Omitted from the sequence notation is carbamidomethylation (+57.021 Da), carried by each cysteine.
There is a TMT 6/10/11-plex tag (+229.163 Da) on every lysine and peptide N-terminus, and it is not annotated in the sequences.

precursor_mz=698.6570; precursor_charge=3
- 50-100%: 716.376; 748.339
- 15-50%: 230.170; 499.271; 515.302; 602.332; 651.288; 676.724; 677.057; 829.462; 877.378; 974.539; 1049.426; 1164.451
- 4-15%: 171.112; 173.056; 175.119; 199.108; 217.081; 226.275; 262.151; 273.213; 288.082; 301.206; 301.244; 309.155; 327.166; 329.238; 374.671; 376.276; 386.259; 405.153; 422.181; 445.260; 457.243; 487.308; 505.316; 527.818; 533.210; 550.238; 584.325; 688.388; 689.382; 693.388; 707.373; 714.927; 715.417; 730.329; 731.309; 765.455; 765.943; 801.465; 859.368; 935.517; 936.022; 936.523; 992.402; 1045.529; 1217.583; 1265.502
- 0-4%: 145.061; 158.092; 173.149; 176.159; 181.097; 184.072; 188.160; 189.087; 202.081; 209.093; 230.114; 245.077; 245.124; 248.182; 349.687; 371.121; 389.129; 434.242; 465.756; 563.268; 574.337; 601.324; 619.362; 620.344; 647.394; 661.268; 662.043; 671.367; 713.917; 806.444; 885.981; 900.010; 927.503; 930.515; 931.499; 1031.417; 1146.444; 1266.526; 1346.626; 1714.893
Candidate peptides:
* VGESNLTN(deam)GDEPTQCSR	high
PTMs: deamidation on N8; Mass error: -2.0 ppm; Protein: MMS19 nucleotide excision repair protein homolog (MMS19, Q96T76); Species: Homo sapiens
Identified fragments:
ion	m/z
y1	175.119
y2	262.151
y3	422.181
y4	550.238
y5	651.288
y6	748.339
y6²⁺	374.671
y7	877.378
y8	992.402
y9	1049.426
y10	1164.451
y11	1265.502
b1	329.238
b2	386.259
b3	515.302
b4	602.332
b5	716.376
b6	829.462
b7	930.515
b8	1045.529
b10	1217.583
b11	1346.626
y1-NH3	158.092
y2-NH3	245.124
y3-NH3	405.153
y4-NH3	533.210
y6-H2O	730.329
y6-NH3	731.309
y7-H2O	859.368
y9-H2O	1031.417
y10-H2O	1146.444
b4-H2O	584.325
a1	301.244
a3	487.308
a4	574.337
a6	801.465
internal N(deam)G-CO	145.061
internal PT-CO	171.112
internal N(deam)G	173.056
internal PT-H2O	181.097
internal SN-H2O	184.072
internal ES-CO	189.087
internal PT	199.108
internal SN	202.081
internal ES	217.081
internal TQ	230.114
internal DE	245.077
internal N(deam)GD	288.082
internal PTQ-H2O	309.155
internal PTQ	327.166
internal TN(deam)GD	389.129
intact tag	230.170

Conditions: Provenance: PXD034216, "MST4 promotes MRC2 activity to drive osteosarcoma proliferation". Sample: Homo sapiens. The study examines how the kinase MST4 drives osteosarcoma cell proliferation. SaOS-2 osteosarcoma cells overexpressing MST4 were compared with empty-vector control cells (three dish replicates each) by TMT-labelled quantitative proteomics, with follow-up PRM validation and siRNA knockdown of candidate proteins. Protein cleavage by trypsin. Fragmentation: HCD; instrument: Orbitrap Fusion.